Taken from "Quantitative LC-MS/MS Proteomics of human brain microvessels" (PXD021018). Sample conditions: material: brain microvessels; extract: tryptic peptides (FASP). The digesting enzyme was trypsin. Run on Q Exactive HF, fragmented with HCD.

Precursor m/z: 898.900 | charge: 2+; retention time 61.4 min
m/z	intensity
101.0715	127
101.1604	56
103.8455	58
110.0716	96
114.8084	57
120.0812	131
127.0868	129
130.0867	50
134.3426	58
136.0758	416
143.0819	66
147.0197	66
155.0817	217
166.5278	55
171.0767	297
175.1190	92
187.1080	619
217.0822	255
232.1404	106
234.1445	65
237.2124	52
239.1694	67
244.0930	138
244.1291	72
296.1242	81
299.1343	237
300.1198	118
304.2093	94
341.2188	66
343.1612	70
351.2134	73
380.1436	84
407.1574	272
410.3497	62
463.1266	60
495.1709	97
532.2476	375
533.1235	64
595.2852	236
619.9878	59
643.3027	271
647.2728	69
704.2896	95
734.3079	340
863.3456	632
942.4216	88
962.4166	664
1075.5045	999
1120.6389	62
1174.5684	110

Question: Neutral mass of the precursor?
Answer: 1795.785 Da, found by subtracting 1.00728 from the m/z and multiplying the difference by 2.

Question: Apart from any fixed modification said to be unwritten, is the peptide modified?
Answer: No, nothing to report.

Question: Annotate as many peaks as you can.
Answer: 175.1190 y1; 532.2476 y4; 647.2728 y5; 734.3079 y6; 863.3456 y7; 962.4166 y8; 1075.5045 y9; 1174.5684 y10; 217.0822 b2; 380.1436 b3; 495.1709 b4; 643.3027 y11-NH3++; 704.2896 b6-H2O; 244.0930 DQ internal; 341.2188 QVL internal; 343.1612 DQV internal; 407.1574 YDQ internal; 101.0715 immonium Q; 136.0758 immonium Y

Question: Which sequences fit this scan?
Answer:
1. SEYDQVLVESDNENR (99%)

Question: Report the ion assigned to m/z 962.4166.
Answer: Peak at m/z 962.4166, assigned y8: the last 8 residues (VESDNENR), charge 1+.

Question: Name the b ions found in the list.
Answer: b2, b3 and b4.